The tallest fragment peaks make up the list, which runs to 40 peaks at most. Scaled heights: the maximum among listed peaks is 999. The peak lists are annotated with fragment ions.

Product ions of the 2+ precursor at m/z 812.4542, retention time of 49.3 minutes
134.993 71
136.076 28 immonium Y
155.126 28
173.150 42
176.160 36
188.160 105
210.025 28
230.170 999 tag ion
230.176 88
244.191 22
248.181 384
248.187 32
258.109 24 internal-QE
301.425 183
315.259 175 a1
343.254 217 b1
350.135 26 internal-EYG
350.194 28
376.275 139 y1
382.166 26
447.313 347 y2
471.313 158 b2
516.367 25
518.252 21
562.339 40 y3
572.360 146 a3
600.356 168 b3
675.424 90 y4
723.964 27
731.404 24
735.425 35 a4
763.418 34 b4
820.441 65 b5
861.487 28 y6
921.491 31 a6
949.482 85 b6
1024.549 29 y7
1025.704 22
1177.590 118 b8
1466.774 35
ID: [TMT6plex]-IQEYGELDAK[TMT6plex]
Estimated confidence: secure, 99%
PTMs: a TMT 6/10/11-plex tag on the N-terminus and a TMT 6/10/11-plex tag on K10
Formula: C67[13C]8H120N14[15N]2O23
Calculated monoisotopic mass: 1622.8921 Da
Error: +1.1 ppm
Explained intensity: 71%
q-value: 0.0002
Species: Mus musculus
Residues whose order the peaks leave open: none

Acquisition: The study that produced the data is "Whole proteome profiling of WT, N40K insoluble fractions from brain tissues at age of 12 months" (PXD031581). The sample is from Mus musculus. Experimental condition: run type: fraction series; material: hippocampus; time: 12 months of age; extract: RIPA-insoluble fraction (8 M urea, 2% SDS); tmt mix: wild type and N40K transgenic; fraction: 35. Peptides were generated by digestion with trypsin. Spectra from Q Exactive HF, fragmentation method HCD.